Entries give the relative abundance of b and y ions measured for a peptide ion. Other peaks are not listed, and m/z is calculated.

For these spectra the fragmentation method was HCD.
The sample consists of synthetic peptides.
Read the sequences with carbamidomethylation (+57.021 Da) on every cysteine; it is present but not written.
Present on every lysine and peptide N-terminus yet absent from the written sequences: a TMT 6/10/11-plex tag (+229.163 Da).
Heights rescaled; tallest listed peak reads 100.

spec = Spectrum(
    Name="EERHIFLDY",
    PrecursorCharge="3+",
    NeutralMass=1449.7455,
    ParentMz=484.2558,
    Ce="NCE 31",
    mz=[1041.57, 781.42, 644.36, 635.34, 577.83, 521.29, 488.26, 447.75, 391.21, 359.21, 322.68, 297.11, 182.08],
    intensity=[2, 2, 7, 100, 25, 67, 3, 37, 17, 2, 2, 11, 29],
    assignment=["b6", "b4", "b3", "b8^2+", "b7^2+", "b6^2+", "b2", "b5^2+", "b4^2+", "b1", "b3^2+", "y2", "y1"]
)

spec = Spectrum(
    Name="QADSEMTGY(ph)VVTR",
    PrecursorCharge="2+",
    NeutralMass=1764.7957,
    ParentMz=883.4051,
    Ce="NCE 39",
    mz=[1591.69, 1490.64, 1408.58, 1391.58, 1337.54, 1292.51, 1222.52, 1049.48, 1006.44, 992.46, 891.41, 875.40, 774.35, 760.37, 717.33, 631.32, 544.29, 474.30, 429.27, 375.24, 358.23, 276.17, 175.12],
    intensity=[2, 2, 7, 4, 5, 10, 29, 18, 15, 11, 25, 18, 12, 43, 2, 15, 100, 9, 25, 15, 72, 33, 66],
    assignment=["b12", "b11", "y12", "b10", "y11", "b9", "y10", "b8", "y8", "b7", "b6", "y7", "y6", "b5", "y5", "b4", "b3", "y4", "b2", "y3", "b1", "y2", "y1"]
)

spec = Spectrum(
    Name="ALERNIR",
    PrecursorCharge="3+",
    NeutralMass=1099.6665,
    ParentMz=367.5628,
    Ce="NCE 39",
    mz=[687.39, 543.33, 414.29, 407.24, 402.25, 400.74, 350.22, 301.21, 288.20, 279.68, 175.12],
    intensity=[1, 17, 35, 22, 22, 10, 28, 55, 24, 15, 100],
    assignment=["y5", "b3", "b2", "b5^2+", "y3", "y6^2+", "b4^2+", "b1", "y2", "y4^2+", "y1"]
)

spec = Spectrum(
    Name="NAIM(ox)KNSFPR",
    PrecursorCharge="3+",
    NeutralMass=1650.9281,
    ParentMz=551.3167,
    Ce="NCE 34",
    mz=[739.42, 690.89, 654.87, 620.32, 619.35, 617.35, 573.84, 562.81, 528.33, 516.82, 419.24, 415.25, 344.21, 272.17, 175.12],
    intensity=[18, 100, 26, 13, 15, 56, 33, 10, 41, 26, 23, 59, 51, 44, 67],
    assignment=["b9^2+", "b8^2+", "y9^2+", "y5", "y8^2+", "b7^2+", "b6^2+", "y7^2+", "b3", "b5^2+", "y3", "b2", "b1", "y2", "y1"]
)

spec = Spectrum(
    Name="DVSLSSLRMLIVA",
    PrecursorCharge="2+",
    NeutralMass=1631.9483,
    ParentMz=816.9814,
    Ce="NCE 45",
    mz=[1288.77, 931.53, 818.45, 731.41, 722.92, 666.38, 644.38, 609.84, 544.32, 531.30, 444.27, 345.20, 189.12],
    intensity=[15, 12, 26, 19, 6, 7, 25, 9, 14, 28, 20, 100, 7],
    assignment=["y12", "b7", "b6", "b5", "b11^2+", "b10^2+", "b4", "b9^2+", "b8^2+", "b3", "b2", "b1", "y2"]
)

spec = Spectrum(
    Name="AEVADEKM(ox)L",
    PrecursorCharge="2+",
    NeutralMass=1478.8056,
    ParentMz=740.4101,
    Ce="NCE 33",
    mz=[1179.61, 1050.57, 951.50, 880.46, 844.42, 765.44, 715.38, 674.86, 636.40, 601.35, 600.36, 529.32, 430.25, 301.21],
    intensity=[10, 14, 14, 11, 23, 30, 100, 30, 18, 54, 23, 36, 60, 36],
    assignment=["y8", "y7", "y6", "y5", "b6", "y4", "b5", "b8^2+", "y3", "b7^2+", "b4", "b3", "b2", "b1"]
)

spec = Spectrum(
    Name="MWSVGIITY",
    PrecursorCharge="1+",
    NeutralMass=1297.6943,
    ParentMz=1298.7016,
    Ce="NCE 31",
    mz=[1117.63, 1016.58, 903.50, 790.41, 733.39, 634.32, 547.29, 361.21, 283.13],
    intensity=[14, 40, 82, 100, 33, 56, 28, 25, 1],
    assignment=["b8", "b7", "b6", "b5", "b4", "b3", "b2", "b1", "y2"]
)

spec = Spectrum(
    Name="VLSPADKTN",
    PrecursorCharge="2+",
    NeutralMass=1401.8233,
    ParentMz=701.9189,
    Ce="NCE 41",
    mz=[1074.60, 961.52, 874.48, 812.47, 777.43, 706.39, 697.44, 635.89, 591.37, 585.37, 529.35, 442.32, 329.24, 133.06],
    intensity=[24, 25, 48, 47, 5, 14, 9, 7, 50, 8, 56, 63, 100, 2],
    assignment=["y8", "y7", "y6", "b6", "y5", "y4", "b5", "b8^2+", "y3", "b7^2+", "b3", "b2", "b1", "y1"]
)

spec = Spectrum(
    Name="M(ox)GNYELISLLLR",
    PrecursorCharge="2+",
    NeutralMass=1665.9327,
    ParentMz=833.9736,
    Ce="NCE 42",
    mz=[1290.74, 1233.72, 1119.68, 1066.54, 956.61, 953.46, 840.38, 827.57, 714.49, 711.33, 601.40, 514.37, 401.29, 377.21, 288.20, 175.12],
    intensity=[34, 8, 11, 7, 16, 12, 21, 27, 12, 7, 14, 11, 10, 5, 12, 100],
    assignment=["y11", "y10", "y9", "b7", "y8", "b6", "b5", "y7", "y6", "b4", "y5", "y4", "y3", "b1", "y2", "y1"]
)